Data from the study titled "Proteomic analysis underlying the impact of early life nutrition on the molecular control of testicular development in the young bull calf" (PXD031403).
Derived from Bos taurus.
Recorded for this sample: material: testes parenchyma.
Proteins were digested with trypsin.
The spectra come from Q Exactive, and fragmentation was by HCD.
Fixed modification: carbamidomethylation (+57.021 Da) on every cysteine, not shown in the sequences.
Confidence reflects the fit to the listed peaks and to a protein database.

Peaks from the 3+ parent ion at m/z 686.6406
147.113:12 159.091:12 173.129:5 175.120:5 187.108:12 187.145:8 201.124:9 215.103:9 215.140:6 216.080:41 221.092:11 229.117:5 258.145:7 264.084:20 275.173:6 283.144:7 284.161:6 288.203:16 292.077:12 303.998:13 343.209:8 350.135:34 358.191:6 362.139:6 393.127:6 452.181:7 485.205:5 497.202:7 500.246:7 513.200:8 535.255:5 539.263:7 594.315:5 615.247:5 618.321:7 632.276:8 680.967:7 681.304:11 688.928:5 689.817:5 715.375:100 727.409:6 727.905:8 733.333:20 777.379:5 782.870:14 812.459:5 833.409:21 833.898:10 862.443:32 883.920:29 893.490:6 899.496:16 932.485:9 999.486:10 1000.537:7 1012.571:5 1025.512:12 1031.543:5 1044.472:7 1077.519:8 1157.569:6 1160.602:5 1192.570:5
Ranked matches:
- CMTTVSWDGDKLECVQ[+0.9840]K | 80%
Fragment assignments: y1 147.113; imm W 159.091; y2-H2O 258.145; a2 264.084; b2 292.077; y3-NH3 358.191; b3 393.127; y4 535.255; y9++ 539.263; parent-NH3+++ 680.967; y11-NH3++ 681.304; y11++ 689.817; y12++ 733.333; y6 777.379; y13++ 782.870; y14++ 833.409; y15++ 883.920; y9 1077.519; y10 1192.570